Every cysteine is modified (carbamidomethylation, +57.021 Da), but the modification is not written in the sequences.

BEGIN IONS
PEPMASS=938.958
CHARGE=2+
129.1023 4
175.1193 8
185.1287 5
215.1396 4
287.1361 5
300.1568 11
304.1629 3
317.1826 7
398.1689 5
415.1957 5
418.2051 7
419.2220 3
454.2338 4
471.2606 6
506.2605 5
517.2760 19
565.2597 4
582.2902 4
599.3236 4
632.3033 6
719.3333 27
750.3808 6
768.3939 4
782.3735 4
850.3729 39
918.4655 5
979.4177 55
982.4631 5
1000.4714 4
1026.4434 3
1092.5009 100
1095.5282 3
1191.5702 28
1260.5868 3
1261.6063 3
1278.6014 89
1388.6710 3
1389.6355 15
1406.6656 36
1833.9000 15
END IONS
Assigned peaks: nothing assigned
Proposed sequence: no peptide assigned

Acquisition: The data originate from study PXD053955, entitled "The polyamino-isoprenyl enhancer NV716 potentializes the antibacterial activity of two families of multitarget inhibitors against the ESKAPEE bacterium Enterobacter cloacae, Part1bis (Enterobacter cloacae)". The specimen is from Enterobacter cloacae. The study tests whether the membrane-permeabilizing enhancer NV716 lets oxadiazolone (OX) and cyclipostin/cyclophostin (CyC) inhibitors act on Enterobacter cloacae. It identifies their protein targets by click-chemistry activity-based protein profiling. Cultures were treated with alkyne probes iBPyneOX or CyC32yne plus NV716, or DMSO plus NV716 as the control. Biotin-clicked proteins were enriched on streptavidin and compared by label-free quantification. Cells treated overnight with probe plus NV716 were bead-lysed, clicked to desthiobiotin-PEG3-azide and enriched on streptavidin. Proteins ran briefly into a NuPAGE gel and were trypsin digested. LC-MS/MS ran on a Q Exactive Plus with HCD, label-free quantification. Sample conditions: strain: ATCC 23355; material: cell lysate; extract: streptavidin enrichment of click-labelled proteins. Peptides were produced with trypsin as the protease. The peptides were measured on Q Exactive Plus. The peak lists were processed by MaxQuant, which moves fragments of known charge to their 1+ m/z.